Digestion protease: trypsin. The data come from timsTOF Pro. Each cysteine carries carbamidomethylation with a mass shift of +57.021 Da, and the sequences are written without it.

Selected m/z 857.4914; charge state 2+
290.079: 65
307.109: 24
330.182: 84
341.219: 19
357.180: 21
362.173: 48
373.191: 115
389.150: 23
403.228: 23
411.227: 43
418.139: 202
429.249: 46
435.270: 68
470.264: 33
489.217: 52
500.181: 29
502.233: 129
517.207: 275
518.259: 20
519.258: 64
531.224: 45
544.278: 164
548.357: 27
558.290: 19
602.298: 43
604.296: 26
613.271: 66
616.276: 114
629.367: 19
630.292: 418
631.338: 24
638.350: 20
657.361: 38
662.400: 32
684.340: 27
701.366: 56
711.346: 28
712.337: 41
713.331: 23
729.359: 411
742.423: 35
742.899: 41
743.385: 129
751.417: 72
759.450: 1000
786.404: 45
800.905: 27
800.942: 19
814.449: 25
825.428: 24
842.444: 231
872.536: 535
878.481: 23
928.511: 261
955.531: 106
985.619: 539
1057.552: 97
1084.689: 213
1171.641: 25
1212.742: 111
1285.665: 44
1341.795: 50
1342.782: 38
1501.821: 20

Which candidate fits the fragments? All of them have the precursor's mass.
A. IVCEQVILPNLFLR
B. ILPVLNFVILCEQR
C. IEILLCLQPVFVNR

A, namely IVCEQVILPNLFLR. In terms of matched b and y ions, the counts are 18 for A, 1 for B and 2 for C.

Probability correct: 99%
Assigned peaks: y3 +FLR = 435.270, y4 +L = 548.357, y5 +N = 662.400, y6 +P = 759.450, y7 +L = 872.536, y8 +I = 985.619, y9 +V = 1084.689, y10 +Q = 1212.742, y11 +E = 1341.795, y12 +C = 1501.821, y12^2 = 751.417, y13^2 +V = 800.942, b3 +IVC = 373.191, b4 +E = 502.233, b5 +Q = 630.292, b6 +V = 729.359, b7 +I = 842.444, b8 +L = 955.531, y6-NH3 = 742.423, y12-NH3^2 = 742.899, b5-NH3 = 613.271, b6-H2O = 711.346, b6-NH3 = 712.337, b7-NH3 = 825.428, a5 = 602.298, a6 = 701.366, a7 = 814.449, CE internal = 290.079, QVI internal = 341.219, EQV internal = 357.180, VCE internal = 389.150, CEQ internal = 418.139, EQVI internal = 470.264, VCEQ internal = 517.207